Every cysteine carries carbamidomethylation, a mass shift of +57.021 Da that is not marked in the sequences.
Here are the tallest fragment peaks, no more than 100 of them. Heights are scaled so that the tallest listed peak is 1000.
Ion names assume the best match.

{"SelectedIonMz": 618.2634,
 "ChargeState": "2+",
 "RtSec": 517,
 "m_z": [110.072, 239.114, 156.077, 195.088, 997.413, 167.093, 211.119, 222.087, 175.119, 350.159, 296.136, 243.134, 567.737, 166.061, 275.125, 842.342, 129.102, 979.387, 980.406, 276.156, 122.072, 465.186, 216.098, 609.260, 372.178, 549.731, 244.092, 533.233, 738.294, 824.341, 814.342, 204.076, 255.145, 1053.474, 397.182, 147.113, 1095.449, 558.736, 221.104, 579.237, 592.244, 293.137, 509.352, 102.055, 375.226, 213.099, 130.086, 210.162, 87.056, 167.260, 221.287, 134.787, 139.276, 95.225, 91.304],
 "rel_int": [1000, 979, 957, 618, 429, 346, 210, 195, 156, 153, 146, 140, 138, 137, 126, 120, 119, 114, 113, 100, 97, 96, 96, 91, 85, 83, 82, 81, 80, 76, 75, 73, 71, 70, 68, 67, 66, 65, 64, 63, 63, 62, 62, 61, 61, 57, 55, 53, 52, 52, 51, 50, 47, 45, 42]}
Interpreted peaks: 110.072 [imm. H], 156.077 [y1], 167.093 [int(HG-CO)], 195.088 [int(HG)], 211.119 [a2], 221.104 [b2-H2O], 239.114 [b2], 275.125 [y2-H2O], 293.137 [y2], 296.136 [b3], 350.159 [y3], 397.182 [b4], 465.186 [y4], 558.736 [y10-H2O++], 567.737 [y10++], 609.260 [parent-H2O++], 738.294 [y6], 979.387 [y9-H2O], 997.413 [y9]
Top hit: THGTTSWDGHH (99%)
Mods: none
Chemical formula: C52H70N18O18
Theoretical neutral mass: 1234.5115 Da
Mass error: +0.6 ppm
Share of listed intensity explained: 66%
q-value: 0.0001
Neutral mass: 1234.512 Da
Residues the ladder does not order: S6-W7

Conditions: The peptides result from digestion with trypsin. Note that fragmentation was by HCD.